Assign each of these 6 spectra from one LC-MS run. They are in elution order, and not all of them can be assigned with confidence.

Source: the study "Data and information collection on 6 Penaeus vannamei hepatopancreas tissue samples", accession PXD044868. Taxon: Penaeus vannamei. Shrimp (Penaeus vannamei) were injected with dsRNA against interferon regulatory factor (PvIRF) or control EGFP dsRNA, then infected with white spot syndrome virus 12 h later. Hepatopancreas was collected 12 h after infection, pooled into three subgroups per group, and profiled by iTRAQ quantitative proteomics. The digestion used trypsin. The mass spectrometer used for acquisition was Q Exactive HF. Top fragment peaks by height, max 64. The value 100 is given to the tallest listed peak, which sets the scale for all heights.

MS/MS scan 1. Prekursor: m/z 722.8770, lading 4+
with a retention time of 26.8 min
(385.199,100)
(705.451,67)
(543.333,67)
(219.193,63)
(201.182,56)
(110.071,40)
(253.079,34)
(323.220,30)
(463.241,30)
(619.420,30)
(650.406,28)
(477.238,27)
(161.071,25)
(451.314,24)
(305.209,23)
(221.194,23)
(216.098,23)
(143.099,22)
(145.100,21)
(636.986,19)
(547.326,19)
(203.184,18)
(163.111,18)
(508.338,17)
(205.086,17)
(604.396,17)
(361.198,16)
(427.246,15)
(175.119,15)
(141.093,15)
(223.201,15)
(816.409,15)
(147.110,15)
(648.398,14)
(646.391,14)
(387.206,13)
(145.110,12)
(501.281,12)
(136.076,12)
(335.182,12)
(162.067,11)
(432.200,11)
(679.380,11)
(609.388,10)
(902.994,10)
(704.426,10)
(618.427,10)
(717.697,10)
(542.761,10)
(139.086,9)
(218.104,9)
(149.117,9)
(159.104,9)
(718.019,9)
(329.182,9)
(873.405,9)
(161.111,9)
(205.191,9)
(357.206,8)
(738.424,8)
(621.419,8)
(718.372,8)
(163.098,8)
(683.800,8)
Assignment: [iTRAQ8plex]-QAN[Ammonia-loss]SQHMYNK[iTRAQ8plex]DLEETGK[iTRAQ8plex] [unlikely, 25%] or [iTRAQ8plex]-Q[Ammonia-loss]ANSQHMYNK[iTRAQ8plex]DLEETGK[iTRAQ8plex] [unlikely, 25%] or [iTRAQ8plex]-QANSQ[Ammonia-loss]HMYNK[iTRAQ8plex]DLEETGK[iTRAQ8plex] [unlikely, 25%]
These differ only in where the modification sits.
Neutral mass: 2887.479 Da
Assignments, assuming the first: 110.071 [imm H], 477.238 [b6++], 451.314 [y1], 305.209 [intact tag], 636.986 [b11+++], 508.338 [y2], 816.409 [b5], 136.076 [imm Y], 609.388 [y3], 902.994 [y10++], 717.697 [b13+++], 542.761 [b7++], 738.424 [y4], 718.372 [prec-H2O++++]

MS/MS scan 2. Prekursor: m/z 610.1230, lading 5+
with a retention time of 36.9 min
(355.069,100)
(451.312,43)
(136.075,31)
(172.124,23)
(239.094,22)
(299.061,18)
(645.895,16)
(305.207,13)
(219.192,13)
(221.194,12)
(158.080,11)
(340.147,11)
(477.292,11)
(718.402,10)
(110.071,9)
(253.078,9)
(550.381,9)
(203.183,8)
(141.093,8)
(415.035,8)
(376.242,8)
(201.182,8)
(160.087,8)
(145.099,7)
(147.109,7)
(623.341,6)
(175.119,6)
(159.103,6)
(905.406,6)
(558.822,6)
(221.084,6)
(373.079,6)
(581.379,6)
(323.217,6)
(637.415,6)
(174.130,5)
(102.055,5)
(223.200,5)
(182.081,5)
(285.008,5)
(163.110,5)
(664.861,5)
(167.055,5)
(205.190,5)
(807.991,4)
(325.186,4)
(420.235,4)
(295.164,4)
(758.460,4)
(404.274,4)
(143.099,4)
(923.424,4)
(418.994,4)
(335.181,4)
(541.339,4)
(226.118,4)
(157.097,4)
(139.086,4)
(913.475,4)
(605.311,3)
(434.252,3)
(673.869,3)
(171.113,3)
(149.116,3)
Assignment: [iTRAQ8plex]-DTK[iTRAQ8plex]YETFSDTDETGLNAVK[iTRAQ8plex] [probable, 90%]
Precursor mass error: -4.1 ppm | Neutral mass: 3045.579 Da | Specificity: one end was not made by the enzyme
Assignments: 451.312 [y1], 136.075 [imm Y], 305.207 [intact tag], 477.292 [b3++], 550.381 [y2], 623.341 [b5++], 558.822 [b4++], 102.055 [imm E], 664.861 [b6-H2O++], 420.235 [b1], 673.869 [b6++]

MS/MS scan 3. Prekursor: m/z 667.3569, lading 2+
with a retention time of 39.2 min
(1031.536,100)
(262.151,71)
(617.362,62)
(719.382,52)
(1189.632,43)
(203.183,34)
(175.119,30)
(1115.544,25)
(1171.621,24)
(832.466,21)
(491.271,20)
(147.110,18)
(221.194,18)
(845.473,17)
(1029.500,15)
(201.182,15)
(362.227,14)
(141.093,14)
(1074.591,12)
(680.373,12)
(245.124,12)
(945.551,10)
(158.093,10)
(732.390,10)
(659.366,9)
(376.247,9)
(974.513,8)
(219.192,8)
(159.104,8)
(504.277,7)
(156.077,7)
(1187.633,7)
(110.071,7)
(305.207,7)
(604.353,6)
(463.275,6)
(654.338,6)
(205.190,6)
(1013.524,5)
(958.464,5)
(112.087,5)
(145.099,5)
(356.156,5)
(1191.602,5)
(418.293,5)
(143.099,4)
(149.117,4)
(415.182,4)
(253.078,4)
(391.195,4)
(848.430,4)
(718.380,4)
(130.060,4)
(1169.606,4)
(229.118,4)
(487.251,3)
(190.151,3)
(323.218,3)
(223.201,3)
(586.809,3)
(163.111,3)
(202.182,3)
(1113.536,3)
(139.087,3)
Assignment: [iTRAQ8plex]-AYDLAFSSR [probable, 95%]
Precursor mass error: +0.9 ppm | Neutral mass: 1332.699 Da | Specificity: one end was not made by the enzyme
Assignments: 262.151 [y2], 175.119 [y1], 680.373 [y6], 245.124 [y2-NH3], 158.093 [y1-NH3], 376.247 [b1], 654.338 [b3], 958.464 [y8], 112.087 [imm R-NH3]

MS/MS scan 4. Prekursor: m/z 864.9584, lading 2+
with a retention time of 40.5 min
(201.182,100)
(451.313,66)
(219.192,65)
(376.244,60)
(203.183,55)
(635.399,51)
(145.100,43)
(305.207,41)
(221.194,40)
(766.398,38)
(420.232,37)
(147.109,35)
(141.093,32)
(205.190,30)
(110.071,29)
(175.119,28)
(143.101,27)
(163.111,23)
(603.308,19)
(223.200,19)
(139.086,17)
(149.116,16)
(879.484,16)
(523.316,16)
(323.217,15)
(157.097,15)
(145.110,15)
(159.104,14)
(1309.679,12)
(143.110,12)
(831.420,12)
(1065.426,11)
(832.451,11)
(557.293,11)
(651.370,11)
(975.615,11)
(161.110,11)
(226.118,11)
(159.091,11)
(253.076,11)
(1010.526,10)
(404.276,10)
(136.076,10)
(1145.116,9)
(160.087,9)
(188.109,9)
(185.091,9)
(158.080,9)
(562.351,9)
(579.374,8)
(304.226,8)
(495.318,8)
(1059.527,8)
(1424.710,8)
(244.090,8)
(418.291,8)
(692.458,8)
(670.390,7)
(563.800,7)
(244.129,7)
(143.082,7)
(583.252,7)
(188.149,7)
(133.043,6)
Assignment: [iTRAQ8plex]-DHLLDLDVEAER [possible, 55%]
Neutral mass: 1727.902 Da
Assignments: 420.232 [b1], 110.071 [imm H], 175.119 [y1], 603.308 [y5], 1309.679 [y11], 831.420 [y7], 557.293 [b2], 1059.527 [y9], 670.390 [b3], 563.800 [b7++]

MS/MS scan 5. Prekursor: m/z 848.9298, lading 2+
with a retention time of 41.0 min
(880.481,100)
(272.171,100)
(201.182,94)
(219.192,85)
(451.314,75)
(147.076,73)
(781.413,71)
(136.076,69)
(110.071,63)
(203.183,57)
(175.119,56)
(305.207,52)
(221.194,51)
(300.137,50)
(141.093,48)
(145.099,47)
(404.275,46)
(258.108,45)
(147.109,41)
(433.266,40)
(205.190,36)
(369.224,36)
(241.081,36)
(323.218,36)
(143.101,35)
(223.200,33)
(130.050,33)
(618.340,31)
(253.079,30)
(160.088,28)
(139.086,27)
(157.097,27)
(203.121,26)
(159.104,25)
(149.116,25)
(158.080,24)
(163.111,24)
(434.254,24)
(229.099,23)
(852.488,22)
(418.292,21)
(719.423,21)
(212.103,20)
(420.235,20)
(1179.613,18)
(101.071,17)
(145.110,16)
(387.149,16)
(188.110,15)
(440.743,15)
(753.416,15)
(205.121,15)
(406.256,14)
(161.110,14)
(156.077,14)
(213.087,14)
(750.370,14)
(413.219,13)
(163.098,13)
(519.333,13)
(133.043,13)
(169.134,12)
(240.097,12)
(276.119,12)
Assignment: [iTRAQ8plex]-QGQYVPMAIEEQ [confident, 99%]
Precursor mass error: +0.3 ppm | Neutral mass: 1695.845 Da | Specificity: one end was not made by the enzyme
Assignments: 880.481 [b5], 147.076 [y1], 781.413 [b4], 136.076 [imm Y], 300.137 [internal PMA], 258.108 [y2-H2O], 433.266 [b1], 130.050 [y1-NH3], 852.488 [a5], 1179.613 [b8], 101.071 [imm Q], 387.149 [y3-H2O], 753.416 [a4], 413.219 [internal PMAI], 276.119 [y2]

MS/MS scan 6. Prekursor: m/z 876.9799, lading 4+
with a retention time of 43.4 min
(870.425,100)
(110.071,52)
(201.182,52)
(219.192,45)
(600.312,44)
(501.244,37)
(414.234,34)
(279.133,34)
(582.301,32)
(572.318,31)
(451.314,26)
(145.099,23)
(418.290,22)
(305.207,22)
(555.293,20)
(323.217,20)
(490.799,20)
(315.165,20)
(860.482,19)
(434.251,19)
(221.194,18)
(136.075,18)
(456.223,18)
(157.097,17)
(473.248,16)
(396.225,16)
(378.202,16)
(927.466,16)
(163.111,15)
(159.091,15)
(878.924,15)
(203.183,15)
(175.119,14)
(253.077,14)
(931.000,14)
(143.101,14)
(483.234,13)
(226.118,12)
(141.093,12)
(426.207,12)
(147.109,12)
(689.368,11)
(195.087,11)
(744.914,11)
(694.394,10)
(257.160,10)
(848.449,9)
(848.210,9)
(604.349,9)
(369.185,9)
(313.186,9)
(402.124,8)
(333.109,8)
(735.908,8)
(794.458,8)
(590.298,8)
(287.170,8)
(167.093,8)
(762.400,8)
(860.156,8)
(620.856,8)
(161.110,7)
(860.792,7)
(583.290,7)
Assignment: [iTRAQ8plex]-ENK[iTRAQ8plex]PYFTVSADIDGK[iTRAQ8plex]PFTGVGHNV [probable, 90%]
Precursor mass error: +2.5 ppm | Neutral mass: 3503.890 Da | Specificity: one end was not made by the enzyme
Assignments: 110.071 [imm H], 582.301 [y6], 490.799 [b3++], 315.165 [internal TGVG], 434.251 [b1], 136.075 [imm Y], 927.466 [y9], 931.000 [b11++], 426.207 [y4], 744.914 [b7++], 694.394 [b6++], 369.185 [y3], 735.908 [b7-H2O++], 794.458 [b8++], 860.156 [b15+++], 620.856 [b5++]